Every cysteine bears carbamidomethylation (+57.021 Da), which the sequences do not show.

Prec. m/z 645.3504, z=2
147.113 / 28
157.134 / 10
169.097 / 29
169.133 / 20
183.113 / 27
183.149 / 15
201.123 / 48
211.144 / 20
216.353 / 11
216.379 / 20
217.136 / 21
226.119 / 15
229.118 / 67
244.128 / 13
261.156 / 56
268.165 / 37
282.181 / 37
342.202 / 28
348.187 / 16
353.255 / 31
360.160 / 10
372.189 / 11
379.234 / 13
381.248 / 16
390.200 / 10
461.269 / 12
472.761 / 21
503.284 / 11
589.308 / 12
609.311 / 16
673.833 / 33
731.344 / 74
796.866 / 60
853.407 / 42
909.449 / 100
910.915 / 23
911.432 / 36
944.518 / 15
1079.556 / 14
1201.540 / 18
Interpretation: LPAVPLSGMYNK
Conf.: 0.90
Competing matches: n/a
Formula: C59H96N14O16S
Theoretical neutral mass: 1288.6849 Da
Mass error: +1.0 ppm
Matched intensity: 33%
Backbone bonds with an ion: 5 of 11
Protein match: Ubiquitin domain-containing protein UBFD1 (UBFD1, A0AAA9TAT3)
Location: 260-271
Protein's organism: Bos taurus
Stretches of unproven order: L1-P2, P5-Y10
Identified fragments: y1+ +K (147.113); y2+ +N (261.156); y8+ (909.449); y10+ +AV (1079.556); b2+ +LP (211.144); b3+ +A (282.181); b4+ +V (381.248); y2-NH3+ (244.128); a2+ (183.149); a4+ (353.255); int. PAV (268.165)
Apparently also in the isolation window: LDLMDEGTDARDVLENK/3 at m/z 645.31, with b2+ (229.118); b3+ (342.202); y3+ (390.200); y4+ (503.284); y8+ (944.518)

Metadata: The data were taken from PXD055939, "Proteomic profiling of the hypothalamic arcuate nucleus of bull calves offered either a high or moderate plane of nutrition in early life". The sample was sourced from Bos taurus. Recorded for this sample: material: hypothalamic arcuate nucleus. Digestion of the proteins employed trypsin. How were the spectra acquired? On Q Exactive HF, using HCD.